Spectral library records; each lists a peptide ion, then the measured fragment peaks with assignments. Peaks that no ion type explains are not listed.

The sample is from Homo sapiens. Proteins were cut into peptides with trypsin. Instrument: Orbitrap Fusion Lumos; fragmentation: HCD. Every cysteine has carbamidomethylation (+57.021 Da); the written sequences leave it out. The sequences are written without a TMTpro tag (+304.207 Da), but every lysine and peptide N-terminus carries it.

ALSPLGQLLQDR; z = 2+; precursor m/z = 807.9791
(175.119, 73) [y1]
(305.214, 14) [intact tag]
(348.256, 17) [a1]
(376.251, 83) [b1]
(396.224, 10) [int PLGQ]
(401.178, 10) [y3-NH3]
(418.204, 7) [y3]
(461.341, 9) [a2]
(489.336, 52) [b2]
(531.288, 9) [y4]
(548.372, 9) [a3]
(558.358, 9) [b3-H2O]
(576.368, 66) [b3]
(644.372, 10) [y5]
(786.505, 21) [b5]
(798.972, 12) [precursor-H2O^2]
(829.452, 19) [y7]
(843.525, 17) [b6]
(971.584, 31) [b7]
(1022.563, 11) [y9-NH3]
(1039.589, 100) [y9]
(1084.670, 19) [b8]
(1109.599, 7) [y10-NH3]
(1126.621, 80) [y10]
(1197.749, 12) [b9]
(1239.706, 67) [y11]
(1440.827, 32) [b11]
ID confidence: 99%

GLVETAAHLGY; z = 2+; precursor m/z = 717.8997
(110.072, 61) [immonium H]
(136.076, 1) [immonium Y]
(181.109, 4) [int AH-CO]
(182.081, 2) [y1]
(209.103, 4) [int AH]
(223.155, 6) [int HL-CO]
(239.103, 2) [y2]
(251.150, 11) [int HL]
(280.141, 2) [int AAH]
(305.215, 2) [intact tag]
(308.172, 1) [int HLG]
(322.188, 2) [int AHL]
(362.237, 2) [b1]
(447.326, 1) [a2]
(475.321, 8) [b2]
(489.246, 10) [y4]
(533.305, 2) [b8-H2O^2]
(542.310, 25) [b8^2]
(560.283, 2) [y5]
(574.389, 13) [b3]
(598.852, 7) [b9^2]
(627.363, 6) [b10^2]
(703.432, 16) [b4]
(708.895, 2) [precursor-H2O^2]
(732.368, 1) [y7]
(786.468, 5) [b5-H2O]
(804.479, 13) [b5]
(847.521, 3) [a6]
(857.506, 6) [b6-H2O]
(875.516, 33) [b6]
(918.558, 4) [a7]
(928.544, 2) [b7-H2O]
(946.552, 100) [b7]
ID confidence: 99%

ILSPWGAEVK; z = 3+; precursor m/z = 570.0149
(159.092, 4) [immonium W]
(173.092, 3) [int AE-CO]
(183.113, 9) [int LS-H2O]
(201.087, 6) [int AE]
(201.123, 3) [int LS]
(226.164, 2) [y1^2]
(256.145, 10) [int PW-CO]
(258.109, 5) [int GAE]
(275.698, 2) [y2^2]
(284.139, 17) [int PW]
(305.214, 7) [intact tag]
(341.161, 14) [int PWG]
(390.304, 8) [a1]
(412.198, 3) [int PWGA]
(418.299, 27) [b1]
(428.193, 2) [int SPWG]
(451.320, 100) [y1]
(531.383, 33) [b2]
(541.240, 3) [int PWGAE]
(550.389, 63) [y2]
(590.420, 5) [a3]
(600.404, 56) [b3-H2O]
(618.415, 99) [b3]
(661.421, 7) [y3-H2O]
(679.431, 24) [y3]
(697.457, 2) [b4-H2O]
(750.468, 9) [y4]
(789.479, 2) [y5-H2O]
(807.490, 23) [y5]
(873.551, 8) [a5]
(901.546, 11) [b5]
(958.568, 13) [b6]
(993.568, 4) [y6]
(1029.604, 6) [b7]
(1158.646, 5) [b8]
ID confidence: 99%

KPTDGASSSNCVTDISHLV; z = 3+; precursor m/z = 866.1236
(110.071, 74) [immonium H]
(225.098, 25) [int SH]
(251.150, 19) [int HL]
(338.182, 24) [int ISH]
(368.229, 22) [y3]
(369.263, 28) [b1^2]
(455.261, 21) [y4]
(525.826, 44) [b4^2]
(589.856, 20) [b6^2]
(633.371, 15) [b7^2]
(676.888, 11) [b8^2]
(737.518, 29) [b1]
(777.425, 18) [b10^2]
(784.417, 10) [y7]
(857.440, 55) [b11^2]
(860.120, 13) [precursor-H2O^3]
(906.974, 37) [b12^2]
(957.498, 20) [b13^2]
(1006.005, 13) [b14-H2O^2]
(1015.012, 100) [b14^2]
(1050.647, 13) [b4]
(1071.552, 22) [b15^2]
(1106.062, 39) [b16-H2O^2]
(1115.069, 33) [b16^2]
(1546.708, 12) [y15]
ID confidence: 99%